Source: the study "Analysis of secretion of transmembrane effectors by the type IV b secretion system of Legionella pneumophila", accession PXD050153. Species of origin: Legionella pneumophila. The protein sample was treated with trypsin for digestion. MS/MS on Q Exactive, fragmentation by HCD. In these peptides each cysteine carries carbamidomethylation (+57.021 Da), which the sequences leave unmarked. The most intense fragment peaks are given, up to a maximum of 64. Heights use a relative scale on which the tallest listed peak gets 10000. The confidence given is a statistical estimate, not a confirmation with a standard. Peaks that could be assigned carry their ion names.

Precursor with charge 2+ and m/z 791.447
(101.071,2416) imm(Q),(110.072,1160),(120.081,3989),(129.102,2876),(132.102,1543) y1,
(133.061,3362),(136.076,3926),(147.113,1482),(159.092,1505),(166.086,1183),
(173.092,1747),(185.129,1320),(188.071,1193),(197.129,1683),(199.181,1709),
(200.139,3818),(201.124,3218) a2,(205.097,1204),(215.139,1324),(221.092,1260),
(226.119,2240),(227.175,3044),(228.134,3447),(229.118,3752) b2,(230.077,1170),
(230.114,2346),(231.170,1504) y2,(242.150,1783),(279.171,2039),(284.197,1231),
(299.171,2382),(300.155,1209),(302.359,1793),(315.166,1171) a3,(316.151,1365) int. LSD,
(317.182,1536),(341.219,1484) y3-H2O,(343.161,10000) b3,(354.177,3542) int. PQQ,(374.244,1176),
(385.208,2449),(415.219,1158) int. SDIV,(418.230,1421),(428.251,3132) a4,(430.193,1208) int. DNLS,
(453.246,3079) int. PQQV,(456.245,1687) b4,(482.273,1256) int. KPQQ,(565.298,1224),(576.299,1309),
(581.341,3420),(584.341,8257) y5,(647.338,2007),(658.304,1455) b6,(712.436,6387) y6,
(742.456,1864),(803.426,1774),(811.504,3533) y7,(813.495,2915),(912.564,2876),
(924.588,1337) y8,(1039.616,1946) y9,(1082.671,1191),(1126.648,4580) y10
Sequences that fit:
#1 LDNLSDIVKPQQVI (0.50)
#2 LDNLSDIVKPQQVL (0.50)